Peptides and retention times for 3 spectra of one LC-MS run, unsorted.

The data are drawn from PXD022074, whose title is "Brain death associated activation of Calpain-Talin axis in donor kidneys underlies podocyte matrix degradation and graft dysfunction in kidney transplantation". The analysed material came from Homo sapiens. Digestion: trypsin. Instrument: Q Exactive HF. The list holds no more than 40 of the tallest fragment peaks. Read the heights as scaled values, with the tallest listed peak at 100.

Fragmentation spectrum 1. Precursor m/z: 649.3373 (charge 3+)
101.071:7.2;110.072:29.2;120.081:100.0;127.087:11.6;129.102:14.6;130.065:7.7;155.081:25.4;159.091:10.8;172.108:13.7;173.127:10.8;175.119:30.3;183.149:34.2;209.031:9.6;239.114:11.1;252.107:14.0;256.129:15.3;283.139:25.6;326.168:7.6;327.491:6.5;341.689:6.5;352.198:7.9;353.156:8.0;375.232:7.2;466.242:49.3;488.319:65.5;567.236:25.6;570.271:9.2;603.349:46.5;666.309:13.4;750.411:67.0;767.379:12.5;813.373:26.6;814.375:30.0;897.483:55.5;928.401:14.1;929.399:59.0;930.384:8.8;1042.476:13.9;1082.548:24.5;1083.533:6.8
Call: ITHNPFGPGQFFDLSIR [very high]
Fragment matches:
101.071 imm. Q
110.072 imm. H
120.081 imm. F
127.087 internal GP-CO
155.081 internal GP
175.119 y1
239.114 internal TH
252.107 internal HN
283.139 internal PGQ
352.198 b3
353.156 internal THN
375.232 y3
466.242 b4
488.319 y4
603.349 y5
750.411 y6
767.379 b7
897.483 y7
1082.548 y9
RT (min): 61.4

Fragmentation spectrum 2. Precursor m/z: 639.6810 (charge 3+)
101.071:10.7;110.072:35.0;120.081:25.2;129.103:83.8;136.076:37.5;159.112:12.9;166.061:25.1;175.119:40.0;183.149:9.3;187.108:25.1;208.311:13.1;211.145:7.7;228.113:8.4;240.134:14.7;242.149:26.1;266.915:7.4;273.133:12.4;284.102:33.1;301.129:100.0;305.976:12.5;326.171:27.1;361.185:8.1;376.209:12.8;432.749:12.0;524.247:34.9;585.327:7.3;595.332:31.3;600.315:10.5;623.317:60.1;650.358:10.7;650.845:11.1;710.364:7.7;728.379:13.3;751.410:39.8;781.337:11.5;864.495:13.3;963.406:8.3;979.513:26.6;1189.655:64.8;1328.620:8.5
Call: YHSVLQPLDIKVYADR [very high]
Fragment matches:
101.071 imm. Q
110.072 imm. H
136.076 imm. Y
159.112 internal SV-CO
175.119 y1
183.149 internal PL-CO
187.108 internal SV
211.145 internal PL
242.149 internal LQ
273.133 a2
301.129 b2
326.171 internal PLD
361.185 y3
376.209 y6++
432.749 y7++
524.247 y4
585.327 y15+++
595.332 y10++
600.315 b5
623.317 y5
650.358 y11-H2O++
650.845 y11-NH3++
710.364 b6-H2O
728.379 b6
751.410 y6
864.495 y7
979.513 y8
1189.655 y10
RT (min): 48.4

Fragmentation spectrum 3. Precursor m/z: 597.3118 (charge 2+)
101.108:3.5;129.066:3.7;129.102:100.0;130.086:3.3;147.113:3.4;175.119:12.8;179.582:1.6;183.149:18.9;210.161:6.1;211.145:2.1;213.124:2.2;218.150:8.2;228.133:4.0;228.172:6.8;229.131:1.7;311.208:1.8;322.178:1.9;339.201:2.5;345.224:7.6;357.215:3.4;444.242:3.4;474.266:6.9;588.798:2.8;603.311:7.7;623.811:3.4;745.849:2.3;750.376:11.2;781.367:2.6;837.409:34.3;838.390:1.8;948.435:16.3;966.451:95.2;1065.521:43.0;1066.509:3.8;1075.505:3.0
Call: KVESFEEVAR [very high]
Fragment matches:
101.108 a1
175.119 y1
210.161 b2-H2O
211.145 b2-NH3
228.172 b2
229.131 y2-NH3
339.201 b3-H2O
345.224 y3
357.215 b3
444.242 b4
474.266 y4
588.798 precursor-NH3++
603.311 y5
750.376 y6
837.409 y7
948.435 y8-H2O
966.451 y8
1065.521 y9
RT (min): 30.6